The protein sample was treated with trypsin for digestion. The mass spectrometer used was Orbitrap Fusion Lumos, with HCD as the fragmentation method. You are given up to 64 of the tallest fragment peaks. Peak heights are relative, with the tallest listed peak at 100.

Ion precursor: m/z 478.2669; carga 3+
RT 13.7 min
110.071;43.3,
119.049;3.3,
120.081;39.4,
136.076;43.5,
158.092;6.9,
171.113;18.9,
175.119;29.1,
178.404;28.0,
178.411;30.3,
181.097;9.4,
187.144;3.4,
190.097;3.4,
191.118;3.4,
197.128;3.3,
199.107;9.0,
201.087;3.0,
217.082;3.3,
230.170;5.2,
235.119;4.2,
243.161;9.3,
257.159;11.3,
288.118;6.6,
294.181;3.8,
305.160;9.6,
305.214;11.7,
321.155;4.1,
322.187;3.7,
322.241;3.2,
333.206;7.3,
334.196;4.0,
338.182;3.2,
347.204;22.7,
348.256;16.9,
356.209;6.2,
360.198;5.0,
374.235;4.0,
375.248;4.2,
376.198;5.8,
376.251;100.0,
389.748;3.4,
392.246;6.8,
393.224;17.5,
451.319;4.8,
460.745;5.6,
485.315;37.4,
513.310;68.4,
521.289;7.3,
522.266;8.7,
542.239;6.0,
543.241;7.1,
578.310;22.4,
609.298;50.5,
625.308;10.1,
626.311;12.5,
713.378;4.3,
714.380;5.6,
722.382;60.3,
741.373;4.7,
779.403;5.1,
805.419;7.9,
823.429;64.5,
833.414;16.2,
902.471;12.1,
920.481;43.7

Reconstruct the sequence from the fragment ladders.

The precursor's neutral mass is 1431.779 Da, given m/z 478.2669 and charge 3+.

Take water plus a proton (19.018) as the start and read the y series from the C-terminus:
y1 175.119: +156.101 = R
y2 322.187: +147.068 = F
y3 393.224: +71.037 = A
y4 522.266: +129.042 = E
y5 609.298: +87.032 = S
y6 722.382: +113.084 = L/I
y7 823.429: +101.047 = T
y8 920.481: +97.052 = P
What is left from the last y ion to MH+: 512.31 = perhaps A + H, after taking off the terminal +304.21 (order unknown)

Beginning at a proton (1.007), read the b ions from the N-terminus:
b1 376.251: +375.244 = A with the terminal +304.21
b2 513.310: +137.059 = H

[TMTpro]-AHPTLSEAFR, calculated mass 1431.780 Da, is the peptide that was matched. The masses do not tell L from I, so that choice is not read from the ladders.

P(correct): 0.99
Fragment ions: 110.071 (immonium H), 120.081 (immonium F), 158.092 (y1-NH3+), 171.113 (internal PT-CO), 175.119 (y1+), 181.097 (internal PT-H2O), 199.107 (internal PT), 201.087 (internal EA), 217.082 (internal SE), 235.119 (internal HP), 257.159 (b2++), 288.118 (internal SEA), 305.160 (y2-NH3+), 305.214 (tag ion), 322.187 (y2+), 347.204 (b4-H2O++), 348.256 (a1+), 356.209 (b4++), 376.198 (y3-NH3+), 376.251 (b1+), 393.224 (y3+), 460.745 (y8++), 485.315 (a2+), 513.310 (b2+), 522.266 (y4+), 609.298 (y5+), 722.382 (y6+), 805.419 (y7-H2O+), 823.429 (y7+), 902.471 (y8-H2O+), 920.481 (y8+)